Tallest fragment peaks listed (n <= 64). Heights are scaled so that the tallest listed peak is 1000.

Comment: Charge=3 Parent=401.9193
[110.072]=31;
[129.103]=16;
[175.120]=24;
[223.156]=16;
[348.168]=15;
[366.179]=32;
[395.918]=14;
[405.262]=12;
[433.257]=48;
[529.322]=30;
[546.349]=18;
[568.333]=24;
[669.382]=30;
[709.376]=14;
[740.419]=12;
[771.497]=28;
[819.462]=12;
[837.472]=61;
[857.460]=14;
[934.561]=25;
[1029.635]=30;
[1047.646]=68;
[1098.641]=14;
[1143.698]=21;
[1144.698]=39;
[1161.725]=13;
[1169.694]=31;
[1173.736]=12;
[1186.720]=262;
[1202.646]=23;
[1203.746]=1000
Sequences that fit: {"RLYPKSKRR": "90%"}
Formula: C53H94N20O12 | Calculated mass: 1202.7360 Da | Bond coverage: 5 of 8 | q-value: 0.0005 | Protein match: Sterile alpha motif domain-containing protein 9 (SAMD9, Q5K651)
Peak assignments:
- y1, 175.12
- p-H2O^3, 395.92
- a3, 405.26
- b3, 433.26
- y4-NH3, 529.32
- y4, 546.35
- y6, 771.50
- y7, 934.56
- b8, 1029.64
- y8, 1047.65
- p, 1203.75
Likely interfering peptide: HIDPATHRQK, 3+, precursor 401.55. Ions: b3 366.18, y4 568.33, y5 669.38, y6 740.42, y7 837.47

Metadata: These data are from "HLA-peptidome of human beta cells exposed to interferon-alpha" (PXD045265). Organism: Homo sapiens. Sample details: strain: ECN90 beta-cell line; material: pancreatic beta cells; treatment: interferon-alpha; fraction: odd HPLC fractions pool. The spectra come from peptides that were not subjected to protease digestion. Mass spectrometer: Q Exactive HF.